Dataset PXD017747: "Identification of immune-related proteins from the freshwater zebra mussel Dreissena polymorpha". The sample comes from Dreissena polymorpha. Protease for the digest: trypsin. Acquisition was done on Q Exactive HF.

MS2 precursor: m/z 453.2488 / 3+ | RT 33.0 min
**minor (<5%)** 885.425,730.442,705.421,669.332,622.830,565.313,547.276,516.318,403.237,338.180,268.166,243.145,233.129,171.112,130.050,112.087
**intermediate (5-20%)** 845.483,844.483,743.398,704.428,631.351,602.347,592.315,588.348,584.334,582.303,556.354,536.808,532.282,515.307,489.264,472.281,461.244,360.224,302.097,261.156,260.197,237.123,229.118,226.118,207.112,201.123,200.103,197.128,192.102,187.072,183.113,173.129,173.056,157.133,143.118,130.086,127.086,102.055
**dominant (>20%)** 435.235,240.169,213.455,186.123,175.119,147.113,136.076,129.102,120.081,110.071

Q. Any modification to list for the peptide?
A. The answer is no.

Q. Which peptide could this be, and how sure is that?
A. {"LDGEVNKLEVNK": 0.99}

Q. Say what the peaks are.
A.
m/z 147.11: y1 +K
m/z 261.16: y2 +N
m/z 360.22: y3 +V
m/z 489.26: y4 +E
m/z 602.35: y5 +L
m/z 730.44: y6 +K
m/z 844.48: y7 +N
m/z 472.28: y8++ +V
m/z 536.81: y9++ +E
m/z 565.31: y10++ +G
m/z 622.83: y11++ +D
m/z 229.12: b2 +LD
m/z 435.24: b8++
m/z 129.10: y1-H2O
m/z 130.09: y1-NH3
m/z 243.15: y2-H2O
m/z 584.33: y5-H2O
m/z 201.12: a2
m/z 302.10: int DGE
m/z 102.06: imm. E